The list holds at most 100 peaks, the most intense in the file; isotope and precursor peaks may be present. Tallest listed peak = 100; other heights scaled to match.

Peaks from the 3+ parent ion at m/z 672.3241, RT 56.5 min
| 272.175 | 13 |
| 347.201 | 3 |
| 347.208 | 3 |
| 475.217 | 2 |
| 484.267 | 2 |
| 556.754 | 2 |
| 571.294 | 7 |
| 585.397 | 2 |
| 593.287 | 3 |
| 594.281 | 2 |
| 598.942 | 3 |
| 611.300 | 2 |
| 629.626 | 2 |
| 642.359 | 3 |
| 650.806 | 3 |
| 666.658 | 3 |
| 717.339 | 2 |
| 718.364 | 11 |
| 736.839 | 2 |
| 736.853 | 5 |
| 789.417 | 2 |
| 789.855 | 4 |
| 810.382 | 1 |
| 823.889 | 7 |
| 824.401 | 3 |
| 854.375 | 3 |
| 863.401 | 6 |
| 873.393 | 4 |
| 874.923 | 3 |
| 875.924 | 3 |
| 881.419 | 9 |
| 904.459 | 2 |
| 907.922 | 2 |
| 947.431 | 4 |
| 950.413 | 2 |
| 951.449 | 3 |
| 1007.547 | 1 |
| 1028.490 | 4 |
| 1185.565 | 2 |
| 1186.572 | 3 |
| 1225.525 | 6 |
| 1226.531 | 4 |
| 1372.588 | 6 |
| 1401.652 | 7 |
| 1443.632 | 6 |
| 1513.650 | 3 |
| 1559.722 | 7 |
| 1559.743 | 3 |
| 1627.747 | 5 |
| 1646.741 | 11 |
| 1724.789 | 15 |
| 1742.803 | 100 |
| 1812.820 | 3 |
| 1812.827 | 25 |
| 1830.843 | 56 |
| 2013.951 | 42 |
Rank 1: LASPSSATNSAFYFSHATR (99%)
Mods: none
Mass error: -2.0 ppm
Matched intensity: 39%
Measured neutral mass: 2013.950 Da
Stretches of unproven order: S3-P4, S10-A11, A17-R19
Peak annotations:
347.201 → y3
484.267 → y4
571.294 → y5
650.806 → y11++
666.658 → precursor-NH3+++
718.364 → y6
736.853 → y13++
823.889 → y15++
863.401 → y7-H2O
881.419 → y7
951.449 → y18++
1028.490 → y8
1186.572 → y10
1401.652 → y12
1559.722 → y14
1646.741 → y15
1812.827 → y17-H2O
1830.843 → y17
Another precursor seems to contribute: HQGIETSGHYDFAALDPR, 3+, precursor 671.99. Ions: y6 642.359, b9 947.431, b11 1225.525, b12 1372.588, b13 1443.632, b15 1627.747

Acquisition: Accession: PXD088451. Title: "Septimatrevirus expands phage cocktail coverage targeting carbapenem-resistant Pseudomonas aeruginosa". The enzyme used for digestion was trypsin. Recorded on timsTOF HT.